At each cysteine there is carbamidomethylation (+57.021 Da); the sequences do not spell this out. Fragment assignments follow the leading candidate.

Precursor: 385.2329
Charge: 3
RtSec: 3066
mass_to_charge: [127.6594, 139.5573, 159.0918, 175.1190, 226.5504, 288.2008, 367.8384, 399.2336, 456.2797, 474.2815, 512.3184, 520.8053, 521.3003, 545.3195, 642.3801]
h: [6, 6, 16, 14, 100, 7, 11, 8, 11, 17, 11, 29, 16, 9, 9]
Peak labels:
- 175.1190: y1 +R
- 288.2008: y2 +I
- 474.2815: y3 +W
- 545.3195: y4 +A
- 642.3801: y5 +P
- 456.2797: y7²⁺ +RL
- 520.8053: y8²⁺ +E
- 399.2336: b3 +IER
- 512.3184: b4 +L
- 159.0918: imm. W
Best match: IERLPAWIR (99%)
Elemental formula: C54H88N16O12 | Monoisotopic mass: 1152.6768 Da | Mass error: +0.1 ppm | Source protein: 1,4-alpha-glucan-branching enzyme (FOMPIDRAFT_61895, S8F0M0)

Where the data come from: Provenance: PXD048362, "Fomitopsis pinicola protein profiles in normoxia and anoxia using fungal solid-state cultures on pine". Biological source: Fomitopsis pinicola. Protease: trypsin. MS instrument: Orbitrap Exploris 480.